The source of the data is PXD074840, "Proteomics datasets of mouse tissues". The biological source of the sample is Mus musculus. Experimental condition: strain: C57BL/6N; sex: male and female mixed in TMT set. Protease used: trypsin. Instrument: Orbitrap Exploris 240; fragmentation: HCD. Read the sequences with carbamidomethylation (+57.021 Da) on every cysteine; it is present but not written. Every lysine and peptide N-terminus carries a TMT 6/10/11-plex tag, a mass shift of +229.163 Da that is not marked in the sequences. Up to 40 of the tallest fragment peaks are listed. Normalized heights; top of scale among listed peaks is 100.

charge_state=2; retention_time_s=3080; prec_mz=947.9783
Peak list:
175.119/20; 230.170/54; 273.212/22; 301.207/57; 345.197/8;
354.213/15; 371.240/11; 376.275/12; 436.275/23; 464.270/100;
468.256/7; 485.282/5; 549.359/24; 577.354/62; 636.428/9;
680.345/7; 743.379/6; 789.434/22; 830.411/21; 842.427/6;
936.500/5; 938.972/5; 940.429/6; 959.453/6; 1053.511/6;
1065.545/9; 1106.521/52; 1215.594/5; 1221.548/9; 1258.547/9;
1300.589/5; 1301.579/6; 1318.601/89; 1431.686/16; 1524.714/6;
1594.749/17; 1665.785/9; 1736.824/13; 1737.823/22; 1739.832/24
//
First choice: AYLPDFESGSNNPVR, 99%
Formula: C81[13C]4H128N21[15N]O27 | Calculated mass: 1893.9424 Da | Mass error: -0.2 ppm | Intensity explained: 83% | Source protein: Low-density lipoprotein receptor-related protein 2 (Lrp2, A2ARV4) | Protein positions: 4120-4134 | Protein's organism: Mus musculus
Fragment ions:
  175.119 y1
  371.240 y3
  485.282 y4
  743.379 y7
  830.411 y8
  959.453 y9
  1106.521 y10
  1221.548 y11
  1318.601 y12
  1431.686 y13
  1594.749 y14
  301.207 b1
  464.270 b2
  577.354 b3
  789.434 b5
  936.500 b6
  1065.545 b7
  1524.714 b12
  354.213 y3-NH3
  468.256 y4-NH3
  1300.589 y12-H2O
  1301.579 y12-NH3
  273.212 a1
  436.275 a2
  549.359 a3
  938.972 prec-H2O 2+
  230.170 tag ion